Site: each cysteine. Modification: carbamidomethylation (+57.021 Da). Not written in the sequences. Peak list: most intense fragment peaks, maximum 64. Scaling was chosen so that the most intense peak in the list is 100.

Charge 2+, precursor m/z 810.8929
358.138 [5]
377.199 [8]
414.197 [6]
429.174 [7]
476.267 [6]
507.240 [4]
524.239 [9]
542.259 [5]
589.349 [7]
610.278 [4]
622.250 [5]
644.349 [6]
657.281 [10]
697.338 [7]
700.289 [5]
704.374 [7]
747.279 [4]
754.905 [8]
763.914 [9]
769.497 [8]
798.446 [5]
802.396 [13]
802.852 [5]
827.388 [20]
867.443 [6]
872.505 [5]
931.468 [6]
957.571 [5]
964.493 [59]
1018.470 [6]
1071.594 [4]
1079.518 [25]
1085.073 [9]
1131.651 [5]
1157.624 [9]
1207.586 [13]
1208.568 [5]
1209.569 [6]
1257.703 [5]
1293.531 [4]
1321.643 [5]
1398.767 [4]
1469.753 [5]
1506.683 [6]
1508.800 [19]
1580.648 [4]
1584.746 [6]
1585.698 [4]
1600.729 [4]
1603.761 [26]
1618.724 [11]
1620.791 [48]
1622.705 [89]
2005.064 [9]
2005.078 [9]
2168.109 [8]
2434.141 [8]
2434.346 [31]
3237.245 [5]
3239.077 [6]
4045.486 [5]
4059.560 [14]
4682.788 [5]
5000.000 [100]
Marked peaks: 377.199 y3 +MAR; 476.267 y4 +V; 589.349 y5 +L; 704.374 y6 +D; 867.443 y7 +Y; 964.493 y8 +P; 1079.518 y9 +D; 1207.586 y10 +Q; 1321.643 y11 +N; 414.197 b4; 542.259 b5 +Q; 657.281 b6 +D; 524.239 b5-H2O; 358.138 internal-NQD; 429.174 internal-ANQD
Top hit: EVANQDPYDLVMAR (0.99)
Mods: none | Molecular formula: C69H109N19O24S | Monoisotopic mass: 1619.7614 Da | Cleavages seen: 9 of 13 | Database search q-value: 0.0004 | Residues the ladder does not order: E1-A3, M12-R14

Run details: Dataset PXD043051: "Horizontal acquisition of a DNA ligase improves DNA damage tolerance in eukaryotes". The sample under study is from Adineta vaga. Recorded for this sample: material: whole animal soluble protein extract. Protein cleavage by trypsin. Data were collected on timsTOF Pro.